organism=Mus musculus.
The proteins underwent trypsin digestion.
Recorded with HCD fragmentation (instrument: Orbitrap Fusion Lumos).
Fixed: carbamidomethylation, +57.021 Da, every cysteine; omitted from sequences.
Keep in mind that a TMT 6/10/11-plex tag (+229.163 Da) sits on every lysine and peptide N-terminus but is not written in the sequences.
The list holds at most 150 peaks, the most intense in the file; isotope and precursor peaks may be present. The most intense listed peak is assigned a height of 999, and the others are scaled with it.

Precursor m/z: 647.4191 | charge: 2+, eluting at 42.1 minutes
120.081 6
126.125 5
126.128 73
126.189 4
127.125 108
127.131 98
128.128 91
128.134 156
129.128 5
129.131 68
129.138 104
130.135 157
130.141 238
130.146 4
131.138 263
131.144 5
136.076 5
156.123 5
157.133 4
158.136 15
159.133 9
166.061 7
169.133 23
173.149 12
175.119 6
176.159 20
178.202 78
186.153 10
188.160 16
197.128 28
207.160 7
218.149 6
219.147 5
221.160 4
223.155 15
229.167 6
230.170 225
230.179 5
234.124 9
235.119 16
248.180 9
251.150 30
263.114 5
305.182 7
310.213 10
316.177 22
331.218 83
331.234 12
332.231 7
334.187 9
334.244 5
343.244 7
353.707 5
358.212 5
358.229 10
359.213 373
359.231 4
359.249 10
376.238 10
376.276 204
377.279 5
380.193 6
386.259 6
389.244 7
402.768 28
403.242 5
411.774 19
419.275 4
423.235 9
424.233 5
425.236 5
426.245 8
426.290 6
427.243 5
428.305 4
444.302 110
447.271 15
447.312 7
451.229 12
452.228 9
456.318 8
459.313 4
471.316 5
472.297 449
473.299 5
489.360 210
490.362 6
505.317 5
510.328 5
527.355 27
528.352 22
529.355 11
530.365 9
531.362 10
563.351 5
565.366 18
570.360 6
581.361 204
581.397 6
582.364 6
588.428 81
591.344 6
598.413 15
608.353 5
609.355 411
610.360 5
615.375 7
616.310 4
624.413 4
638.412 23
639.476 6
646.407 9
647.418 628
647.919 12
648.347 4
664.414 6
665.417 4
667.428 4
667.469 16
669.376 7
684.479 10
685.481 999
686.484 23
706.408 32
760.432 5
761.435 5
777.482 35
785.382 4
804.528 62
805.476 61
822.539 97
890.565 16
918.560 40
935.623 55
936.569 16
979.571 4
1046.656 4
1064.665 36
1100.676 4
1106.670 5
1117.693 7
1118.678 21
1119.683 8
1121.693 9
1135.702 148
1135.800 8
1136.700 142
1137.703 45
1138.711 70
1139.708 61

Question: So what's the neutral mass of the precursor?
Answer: 1292.824 Da, from (m/z − 1.00728) × 2.

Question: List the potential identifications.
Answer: ELHPVLK, almost certain, 99%

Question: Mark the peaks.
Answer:
685.48	y4
647.42	precursor++
472.30	b2
609.36	b3
359.21	b1
131.14	reporter
130.14	reporter
230.17	whole tag
489.36	y2
376.28	y1
581.36	a3
130.14	reporter
128.13	reporter
444.30	a2
127.13	reporter
129.14	reporter
127.13	reporter
822.54	y5
128.13	reporter
331.22	a1
588.43	y3
126.13	reporter
129.13	reporter
805.48	b5
935.62	y6
918.56	b6
777.48	a5
706.41	b4
251.15	internal-LH
197.13	internal-PV
686.48	y4 13C
169.13	internal-PV-CO
638.41	precursor-H2O++
411.77	y5++
667.47	y4-H2O
235.12	internal-HP
890.57	a6
223.16	internal-LH-CO
447.27	internal-LHPV
647.92	precursor++ 13C
310.21	internal-PVL
359.25	y1-NH3
334.19	internal-HPV
343.24	y4++
591.34	b3-H2O
490.36	y2 13C
582.36	a3 13C
126.13	reporter
403.24	b5++
610.36	b3 13C
131.14	reporter
377.28	y1 13C
473.30	b2 13C
129.13	reporter
353.71	b4++
130.15	reporter

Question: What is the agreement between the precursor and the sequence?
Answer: The theoretical value, m/z 647.4184, yields a relative error of +1.1 ppm.